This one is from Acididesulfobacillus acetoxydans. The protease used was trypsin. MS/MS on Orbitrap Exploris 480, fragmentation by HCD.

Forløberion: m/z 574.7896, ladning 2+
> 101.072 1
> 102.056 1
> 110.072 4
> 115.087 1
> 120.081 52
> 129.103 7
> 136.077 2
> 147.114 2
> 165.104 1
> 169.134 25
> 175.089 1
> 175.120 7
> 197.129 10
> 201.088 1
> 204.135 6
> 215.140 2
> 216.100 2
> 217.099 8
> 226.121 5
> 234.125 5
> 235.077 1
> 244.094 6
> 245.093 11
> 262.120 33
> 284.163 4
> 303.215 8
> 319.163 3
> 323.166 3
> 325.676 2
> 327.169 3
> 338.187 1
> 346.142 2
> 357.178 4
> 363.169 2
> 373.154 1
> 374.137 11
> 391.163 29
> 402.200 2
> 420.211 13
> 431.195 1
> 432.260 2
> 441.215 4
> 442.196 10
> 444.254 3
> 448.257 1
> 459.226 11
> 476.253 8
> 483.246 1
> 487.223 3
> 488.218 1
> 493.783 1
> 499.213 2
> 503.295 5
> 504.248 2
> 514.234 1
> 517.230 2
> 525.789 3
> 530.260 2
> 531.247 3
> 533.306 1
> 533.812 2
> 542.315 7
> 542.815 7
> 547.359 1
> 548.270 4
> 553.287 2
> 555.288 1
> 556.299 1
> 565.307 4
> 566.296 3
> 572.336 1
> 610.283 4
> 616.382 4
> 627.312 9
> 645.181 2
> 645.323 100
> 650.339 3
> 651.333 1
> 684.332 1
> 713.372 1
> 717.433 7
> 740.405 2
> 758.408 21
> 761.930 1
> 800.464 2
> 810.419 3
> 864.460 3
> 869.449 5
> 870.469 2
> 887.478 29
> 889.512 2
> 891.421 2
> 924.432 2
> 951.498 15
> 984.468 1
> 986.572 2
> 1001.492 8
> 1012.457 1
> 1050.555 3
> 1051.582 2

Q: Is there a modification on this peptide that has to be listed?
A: Nope.

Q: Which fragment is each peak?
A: 147.114 -> y1 +K, 204.135 -> y2 +G, 319.163 -> y3 +D, 420.211 -> y4 +T, 548.270 -> y5 +Q, 645.323 -> y6 +P, 323.166 -> y6^2, 758.408 -> y7 +L, 1001.492 -> y9 +NE, 262.120 -> b2 +FN, 391.163 -> b3 +E, 504.248 -> b4 +L, 129.103 -> y1-H2O, 402.200 -> y4-H2O, 530.260 -> y5-H2O, 531.247 -> y5-NH3, 627.312 -> y6-H2O, 869.449 -> y8-H2O, 984.468 -> y9-NH3, 245.093 -> b2-NH3, 373.154 -> b3-H2O, 374.137 -> b3-NH3, 487.223 -> b4-NH3, 234.125 -> a2, 363.169 -> a3, 476.253 -> a4, 216.100 -> internal NE-CO, 226.121 -> internal PQ, 244.094 -> internal NE, 327.169 -> internal PQT, 357.178 -> internal NEL, 442.196 -> internal PQTD, 101.072 -> immonium Q, 102.056 -> immonium E, 120.081 -> immonium F

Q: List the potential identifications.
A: FNELPQTDGK
Confidence: near certain

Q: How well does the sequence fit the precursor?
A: The error is +11.9 ppm, given a calculated m/z of 574.7828.